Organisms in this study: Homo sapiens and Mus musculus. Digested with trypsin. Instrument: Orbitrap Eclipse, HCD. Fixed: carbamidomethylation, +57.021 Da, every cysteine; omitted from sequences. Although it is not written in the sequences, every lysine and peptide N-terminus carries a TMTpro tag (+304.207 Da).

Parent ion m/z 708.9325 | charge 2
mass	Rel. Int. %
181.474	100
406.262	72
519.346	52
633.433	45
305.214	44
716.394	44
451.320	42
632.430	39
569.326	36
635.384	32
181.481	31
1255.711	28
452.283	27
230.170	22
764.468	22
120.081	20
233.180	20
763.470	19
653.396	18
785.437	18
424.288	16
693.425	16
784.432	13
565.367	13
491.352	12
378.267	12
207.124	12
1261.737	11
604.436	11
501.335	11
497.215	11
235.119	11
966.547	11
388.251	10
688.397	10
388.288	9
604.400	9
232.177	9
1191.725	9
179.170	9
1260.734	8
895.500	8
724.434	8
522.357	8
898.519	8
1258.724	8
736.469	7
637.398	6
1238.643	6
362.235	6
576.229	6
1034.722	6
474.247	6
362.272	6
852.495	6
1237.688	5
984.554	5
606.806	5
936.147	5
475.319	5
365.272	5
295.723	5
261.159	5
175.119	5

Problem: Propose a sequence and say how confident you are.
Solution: FLQAMAK
Confidence: firm
Also possible: n/a

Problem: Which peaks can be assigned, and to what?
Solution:
- 120.081: immonium F
- 305.214: tag ion
- 424.288: a1
- 451.320: y1
- 452.283: b1
- 522.357: y2
- 565.367: b2
- 635.384: y3-H2O
- 653.396: y3
- 693.425: b3
- 724.434: y4
- 736.469: a4
- 764.468: b4
- 852.495: y5
- 895.500: b5
- 966.547: b6

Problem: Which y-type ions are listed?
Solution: y1, y2, y3, y4 and y5.